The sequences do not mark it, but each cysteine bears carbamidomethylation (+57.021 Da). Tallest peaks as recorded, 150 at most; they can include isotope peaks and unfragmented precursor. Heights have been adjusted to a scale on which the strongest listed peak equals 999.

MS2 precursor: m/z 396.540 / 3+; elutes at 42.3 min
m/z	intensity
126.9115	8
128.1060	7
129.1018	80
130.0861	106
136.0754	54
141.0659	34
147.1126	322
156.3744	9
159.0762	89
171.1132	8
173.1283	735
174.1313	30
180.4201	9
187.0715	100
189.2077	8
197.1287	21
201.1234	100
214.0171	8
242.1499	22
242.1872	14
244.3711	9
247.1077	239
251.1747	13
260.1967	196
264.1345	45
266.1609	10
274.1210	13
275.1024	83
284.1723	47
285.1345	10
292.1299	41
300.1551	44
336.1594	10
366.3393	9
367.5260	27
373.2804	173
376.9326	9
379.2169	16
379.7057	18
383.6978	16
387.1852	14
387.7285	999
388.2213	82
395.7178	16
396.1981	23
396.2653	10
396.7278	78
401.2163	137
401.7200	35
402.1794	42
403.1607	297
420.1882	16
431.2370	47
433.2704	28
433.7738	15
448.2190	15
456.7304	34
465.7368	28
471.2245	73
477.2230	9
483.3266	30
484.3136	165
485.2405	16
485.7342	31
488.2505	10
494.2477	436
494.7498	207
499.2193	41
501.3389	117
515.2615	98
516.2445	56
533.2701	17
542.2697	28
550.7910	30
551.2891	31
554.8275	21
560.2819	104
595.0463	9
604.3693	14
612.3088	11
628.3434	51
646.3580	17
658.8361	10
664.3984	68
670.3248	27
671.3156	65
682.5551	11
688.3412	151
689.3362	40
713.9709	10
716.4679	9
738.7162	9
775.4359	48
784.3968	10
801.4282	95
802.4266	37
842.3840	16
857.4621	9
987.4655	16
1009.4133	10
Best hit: SLGEIQEFHK, firm, 99%
Explained intensity: 47%; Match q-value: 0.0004; From protein: Pre-mRNA-splicing factor sap61 (sap61, O59706); Residues: 88-97; Neutral mass: 1186.598 Da
Assigned peaks: y1-H2O = 129.10; y1-NH3 = 130.09; y1 = 147.11; internal GE-CO = 159.08; internal LG = 171.11; a2 = 173.13; a2 isotope = 174.13; internal GE = 187.07; b2 = 201.12; internal IQ = 242.15; y2-H2O = 266.16; y2 = 284.17; internal FH = 285.13; internal LGE = 300.16; y5-NH3²⁺ = 336.16; y9³⁺ = 367.53; b4 = 387.19; y6²⁺ = 401.22; y6²⁺ isotope = 401.72; y3 = 431.24; y7-H2O²⁺ = 456.73; y7²⁺ = 465.74; y8-H2O²⁺ = 485.24; y8-NH3²⁺ = 485.73; y8²⁺ = 494.25; y8²⁺ isotope = 494.75; y4-H2O = 542.27; y9²⁺ = 550.79; y9²⁺ isotope = 551.29; y4 = 560.28; y5-H2O = 670.32; y5-NH3 = 671.32; y5 = 688.34; y6-NH3 = 784.40; y6 = 801.43; y6 isotope = 802.43

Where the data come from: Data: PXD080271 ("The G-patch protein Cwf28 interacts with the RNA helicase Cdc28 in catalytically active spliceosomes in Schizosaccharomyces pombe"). The sample was taken from Schizosaccharomyces pombe. Conditions of this sample: strain: h- cwf28-TAP::KanMX4; genotype: Cwf28 C-terminally TAP-tagged; material: tandem affinity purification eluate from cells; treatment: bait: Cwf28-TAP; medium: YE + 5S, 32 °C; extract: tandem affinity purification, tryptic digest. Digestion was done with trypsin. The spectra come from LTQ Orbitrap Elite, and fragmentation was by HCD.